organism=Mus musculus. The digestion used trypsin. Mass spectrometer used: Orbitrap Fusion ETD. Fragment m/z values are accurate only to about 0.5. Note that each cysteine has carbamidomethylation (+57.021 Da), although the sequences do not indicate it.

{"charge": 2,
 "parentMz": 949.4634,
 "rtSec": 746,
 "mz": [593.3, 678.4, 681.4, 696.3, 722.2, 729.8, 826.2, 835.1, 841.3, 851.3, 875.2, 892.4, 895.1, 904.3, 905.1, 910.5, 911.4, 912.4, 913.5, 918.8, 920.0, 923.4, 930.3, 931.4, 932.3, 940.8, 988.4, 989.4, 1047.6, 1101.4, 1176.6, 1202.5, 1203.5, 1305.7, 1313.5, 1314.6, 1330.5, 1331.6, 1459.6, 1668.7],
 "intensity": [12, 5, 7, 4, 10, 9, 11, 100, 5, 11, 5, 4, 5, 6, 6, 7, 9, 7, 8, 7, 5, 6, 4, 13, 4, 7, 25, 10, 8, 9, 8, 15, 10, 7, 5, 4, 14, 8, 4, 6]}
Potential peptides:
1) TQPLKQTIHEEGCNSR	99%
Calculated monoisotopic mass: 1896.9112 Da | Intensity explained: 71% | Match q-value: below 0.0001 | Observed mass: 1896.912 Da
Ions assigned: y14 2+ 835.1, y8 988.4, y10 1202.5, y11 1330.5, y5 593.3, y7 851.3, y10 isotope 1203.5, y6 722.2, y8 isotope 989.4, y12 2+ 729.8, y9 1101.4, b10 1176.6, y11 isotope 1331.6, b9 1047.6, b8 910.5, b11 1305.7, y14 1668.7, y11-NH3 1313.5, b6-H2O 678.4, y11-NH3 isotope 1314.6, b6 696.3, b8-H2O 892.4